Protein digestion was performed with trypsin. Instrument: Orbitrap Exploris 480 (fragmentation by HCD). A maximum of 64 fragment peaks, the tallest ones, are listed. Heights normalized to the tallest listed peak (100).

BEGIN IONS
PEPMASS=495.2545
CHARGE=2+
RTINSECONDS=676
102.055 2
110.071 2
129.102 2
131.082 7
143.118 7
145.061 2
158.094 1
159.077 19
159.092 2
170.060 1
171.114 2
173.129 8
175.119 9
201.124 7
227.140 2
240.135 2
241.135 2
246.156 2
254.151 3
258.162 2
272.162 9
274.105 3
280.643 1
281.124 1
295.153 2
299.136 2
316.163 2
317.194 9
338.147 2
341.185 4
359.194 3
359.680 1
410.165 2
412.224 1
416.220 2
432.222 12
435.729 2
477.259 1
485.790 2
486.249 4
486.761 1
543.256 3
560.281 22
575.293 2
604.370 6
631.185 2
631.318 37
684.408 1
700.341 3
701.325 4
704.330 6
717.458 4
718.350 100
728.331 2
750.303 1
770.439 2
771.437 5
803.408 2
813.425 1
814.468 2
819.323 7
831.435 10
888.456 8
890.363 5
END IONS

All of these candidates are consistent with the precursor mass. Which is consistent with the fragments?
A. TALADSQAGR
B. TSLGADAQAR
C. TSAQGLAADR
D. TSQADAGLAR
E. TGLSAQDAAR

Result: E, TGLSAQDAAR.

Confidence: 0.99
Fragment matches:
* 131.082 = a2+
* 143.118 = internal-GL-CO
* 158.094 = y1-NH3+
* 159.077 = b2+
* 171.114 = internal-GL
* 173.129 = internal-LS-CO
* 175.119 = y1+
* 201.124 = internal-LS
* 246.156 = y2+
* 254.151 = b3-H2O+
* 272.162 = b3+
* 280.643 = y5++
* 316.163 = y6++
* 317.194 = y3+
* 341.185 = b4-H2O+
* 359.194 = b4+
* 359.680 = y7++
* 412.224 = b5-H2O+
* 416.220 = y8++
* 432.222 = y4+
* 435.729 = y9-H2O++
* 486.249 = p-H2O++
* 543.256 = y5-NH3+
* 560.281 = y5+
* 631.318 = y6+
* 700.341 = y7-H2O+
* 701.325 = y7-NH3+
* 718.350 = y7+
* 813.425 = y8-H2O+
* 831.435 = y8+
* 888.456 = y9+